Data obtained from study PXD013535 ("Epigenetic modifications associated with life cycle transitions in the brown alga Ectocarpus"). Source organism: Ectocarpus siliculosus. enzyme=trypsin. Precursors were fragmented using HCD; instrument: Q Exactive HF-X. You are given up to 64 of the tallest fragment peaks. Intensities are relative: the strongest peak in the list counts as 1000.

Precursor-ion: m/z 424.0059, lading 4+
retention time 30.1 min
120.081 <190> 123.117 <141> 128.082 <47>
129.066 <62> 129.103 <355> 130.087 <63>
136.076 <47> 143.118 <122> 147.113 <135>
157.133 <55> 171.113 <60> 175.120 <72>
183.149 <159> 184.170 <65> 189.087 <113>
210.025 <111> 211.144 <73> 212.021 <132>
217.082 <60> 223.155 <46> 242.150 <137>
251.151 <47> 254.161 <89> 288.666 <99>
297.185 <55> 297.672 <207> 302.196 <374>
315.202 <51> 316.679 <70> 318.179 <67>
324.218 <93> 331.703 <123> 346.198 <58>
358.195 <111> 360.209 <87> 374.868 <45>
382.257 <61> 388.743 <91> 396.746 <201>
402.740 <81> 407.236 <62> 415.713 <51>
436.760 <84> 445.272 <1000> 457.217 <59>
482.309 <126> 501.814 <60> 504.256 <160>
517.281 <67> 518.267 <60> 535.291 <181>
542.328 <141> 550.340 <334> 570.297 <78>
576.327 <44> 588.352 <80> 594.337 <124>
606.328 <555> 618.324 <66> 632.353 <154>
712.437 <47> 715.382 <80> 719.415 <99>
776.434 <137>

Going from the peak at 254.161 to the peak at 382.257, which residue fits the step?
A gap of 128.096 fits lysine (K), residue mass 128.095.

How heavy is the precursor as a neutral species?
The expression (m/z − 1.00728) × 4 evaluates to 1691.994 Da.

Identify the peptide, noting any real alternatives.
RPKPDPLPPVARPPR (prob. 99%)

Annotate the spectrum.
mz,ion
175.120,y1
254.161,b2
288.666,b5-H2O^2
297.185,y8^3
297.672,b5^2
346.198,b6^2
382.257,b3
396.746,y7^2
402.740,b7^2
436.760,y8-NH3^2
445.272,y8^2
501.814,y9^2
535.291,internal-PKPDP
550.340,y10^2
576.327,b5-H2O
594.337,b5

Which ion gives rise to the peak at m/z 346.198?
That's b6^2 at m/z 346.198, in other words the first 6 residues (RPKPDP), charge 2+.

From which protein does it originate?
Uncharacterized protein (Esi_0016_0182, D7FLN9), residues 49 to 63.